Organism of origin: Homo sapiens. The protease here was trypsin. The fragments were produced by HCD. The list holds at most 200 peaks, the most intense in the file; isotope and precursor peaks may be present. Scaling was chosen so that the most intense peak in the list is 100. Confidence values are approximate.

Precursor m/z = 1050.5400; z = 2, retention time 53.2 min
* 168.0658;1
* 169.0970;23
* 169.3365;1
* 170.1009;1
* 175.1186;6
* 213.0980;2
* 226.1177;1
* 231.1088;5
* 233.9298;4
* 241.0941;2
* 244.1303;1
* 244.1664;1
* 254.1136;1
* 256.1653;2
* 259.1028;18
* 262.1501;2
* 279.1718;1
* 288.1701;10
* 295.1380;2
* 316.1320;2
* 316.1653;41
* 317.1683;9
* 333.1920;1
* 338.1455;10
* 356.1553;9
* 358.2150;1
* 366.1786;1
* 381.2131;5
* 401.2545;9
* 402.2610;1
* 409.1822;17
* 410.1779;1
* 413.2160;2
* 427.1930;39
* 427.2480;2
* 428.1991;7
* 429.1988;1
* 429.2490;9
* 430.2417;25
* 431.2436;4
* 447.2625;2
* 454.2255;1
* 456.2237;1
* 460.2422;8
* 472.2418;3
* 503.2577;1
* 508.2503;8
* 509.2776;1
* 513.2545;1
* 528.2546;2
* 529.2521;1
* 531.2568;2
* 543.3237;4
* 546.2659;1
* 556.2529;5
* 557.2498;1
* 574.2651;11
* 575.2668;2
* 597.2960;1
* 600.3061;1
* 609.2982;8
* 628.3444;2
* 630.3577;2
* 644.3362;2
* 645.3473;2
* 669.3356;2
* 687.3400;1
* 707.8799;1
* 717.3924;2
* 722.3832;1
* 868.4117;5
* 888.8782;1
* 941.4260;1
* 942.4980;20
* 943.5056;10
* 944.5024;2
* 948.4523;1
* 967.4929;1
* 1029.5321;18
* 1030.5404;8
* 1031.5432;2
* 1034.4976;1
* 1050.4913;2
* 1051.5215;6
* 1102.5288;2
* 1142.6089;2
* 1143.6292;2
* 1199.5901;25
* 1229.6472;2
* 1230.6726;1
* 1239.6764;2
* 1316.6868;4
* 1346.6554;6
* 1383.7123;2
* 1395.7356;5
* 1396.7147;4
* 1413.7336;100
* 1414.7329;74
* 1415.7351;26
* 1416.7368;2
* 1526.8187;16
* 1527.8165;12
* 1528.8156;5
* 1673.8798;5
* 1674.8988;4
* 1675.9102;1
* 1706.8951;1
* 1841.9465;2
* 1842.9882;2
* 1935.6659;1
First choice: (+43.01)-GGTPAFLPSSLSPQSSLPASR [99%]
Modified residues: carbamylation on the N-terminus | Chemical formula: C91H146N26O31 | Monoisotopic mass: 2099.0647 Da | Mass error: +0.3 ppm | Matched intensity: 78% | Protein: PDZ and LIM domain protein 2 (PDLIM2, Q96JY6) | Location: 255-275 | Taxon: Homo sapiens | Measured neutral mass: 2099.065 Da | Order not shown by the fragments: G1-T3, P13-Q14
Fragment annotation:
169.10	int(PA)
170.10	int(PA) iso1
175.12	y1
226.12	int(PQ)
231.11	a3
241.09	b3-H2O
259.10	b3
262.15	y2
316.17	y3-NH3
317.17	y3-NH3 iso1
333.19	y3
338.15	b4-H2O
356.16	b4
358.22	int(FLP)
409.18	b5-H2O
413.22	y4-NH3
427.19	b5
428.20	b5 iso1
429.20	b5 iso2
429.25	int(PAFL)
430.24	y4
431.24	y4 iso1
472.24	int(PSSLS)
543.32	y5
546.27	a6
556.25	b6-H2O
574.27	b6
575.27	b6 iso1
630.36	y6
669.34	b7-H2O
687.34	b7
717.39	y7
942.50	y9
943.51	y9 iso1
944.50	y9 iso2
1029.53	y10
1030.54	y10 iso1
1031.54	y10 iso2
1142.61	y11
1229.65	y12
1316.69	y13
1395.74	y14-H2O
1396.71	y14-NH3
1413.73	y14
1414.73	y14 iso1
1415.74	y14 iso2
1416.74	y14 iso3
1526.82	y15
1527.82	y15 iso1
1528.82	y15 iso2
1673.88	y16
1841.95	y18